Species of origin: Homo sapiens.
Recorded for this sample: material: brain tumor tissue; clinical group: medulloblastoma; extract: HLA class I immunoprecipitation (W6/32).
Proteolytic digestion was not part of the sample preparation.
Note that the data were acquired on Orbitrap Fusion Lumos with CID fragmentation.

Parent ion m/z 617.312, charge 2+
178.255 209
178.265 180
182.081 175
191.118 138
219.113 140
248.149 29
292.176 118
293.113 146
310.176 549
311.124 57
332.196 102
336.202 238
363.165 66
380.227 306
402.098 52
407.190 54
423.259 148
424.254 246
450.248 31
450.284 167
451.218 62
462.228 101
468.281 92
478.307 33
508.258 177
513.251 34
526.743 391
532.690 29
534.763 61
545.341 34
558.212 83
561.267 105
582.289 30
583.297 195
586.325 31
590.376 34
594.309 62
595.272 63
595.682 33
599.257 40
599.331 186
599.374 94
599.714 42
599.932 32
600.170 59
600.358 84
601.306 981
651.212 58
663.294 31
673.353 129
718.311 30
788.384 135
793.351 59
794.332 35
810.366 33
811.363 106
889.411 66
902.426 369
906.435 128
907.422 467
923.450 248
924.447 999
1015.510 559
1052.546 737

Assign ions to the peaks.
924.447: b8+, 1052.546: b9+, 1015.510: y8+, 310.176: y2+, 907.422: b8-NH3+, 902.426: y7+, 508.258: y8++, 182.081: y1+, 423.259: y3+, 219.113: b2+, 191.118: a2+, 788.384: y6+, 673.353: y5+, 906.435: b8-H2O+, 811.363: b7+, 561.267: b5+, 332.196: b3+, 793.351: b7-H2O+, 794.332: b7-NH3+, 586.325: y4+

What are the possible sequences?
1. AFLNDSYLKY 0.99